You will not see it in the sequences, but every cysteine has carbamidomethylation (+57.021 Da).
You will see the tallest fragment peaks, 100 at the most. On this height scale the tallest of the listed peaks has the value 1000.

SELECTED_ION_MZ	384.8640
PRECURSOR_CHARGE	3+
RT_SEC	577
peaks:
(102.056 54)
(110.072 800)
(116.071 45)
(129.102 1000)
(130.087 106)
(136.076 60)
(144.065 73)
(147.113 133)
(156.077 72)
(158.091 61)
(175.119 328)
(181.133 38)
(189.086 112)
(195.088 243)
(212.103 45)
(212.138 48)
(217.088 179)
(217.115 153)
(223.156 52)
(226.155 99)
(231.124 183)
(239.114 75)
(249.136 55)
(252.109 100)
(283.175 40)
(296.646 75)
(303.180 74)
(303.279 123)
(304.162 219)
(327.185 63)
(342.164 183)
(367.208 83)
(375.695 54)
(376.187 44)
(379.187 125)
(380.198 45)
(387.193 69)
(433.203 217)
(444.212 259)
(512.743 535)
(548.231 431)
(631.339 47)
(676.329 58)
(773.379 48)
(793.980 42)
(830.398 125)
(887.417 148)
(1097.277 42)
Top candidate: KHGGPKDEER, probability 99%
Molecular formula: C47H77N17O17
Theoretical neutral mass: 1151.5683 Da
Precursor mass error: +1.6 ppm
Share of listed intensity explained: 60%
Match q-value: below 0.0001
Protein's organism: Homo sapiens
Observed mass: 1151.570 Da
Peak annotations: 102.06 is imm(E), 110.07 is imm(H), 158.09 is y1-NH3, 175.12 is y1, 195.09 is int. HG, 212.10 is int. GGP, 226.16 is int. PK, 249.14 is b2-NH3, 252.11 is int. HGG, 283.18 is int. GPK, 303.18 is b6++, 304.16 is y2, 342.16 is y9+++, 379.19 is p-NH3+++, 380.20 is b4, 387.19 is y6++, 433.20 is y3, 444.21 is y8++, 512.74 is y9++, 548.23 is y4, 676.33 is y5, 773.38 is y6, 830.40 is y7, 887.42 is y8

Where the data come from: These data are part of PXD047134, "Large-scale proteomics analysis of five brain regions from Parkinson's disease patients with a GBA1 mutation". The sample comes from Homo sapiens. Recorded for this sample: material: brain tissue; clinical group: idiopathic Parkinson's disease. Proteins were digested with trypsin. Spectra from Q Exactive HF, fragmentation method HCD.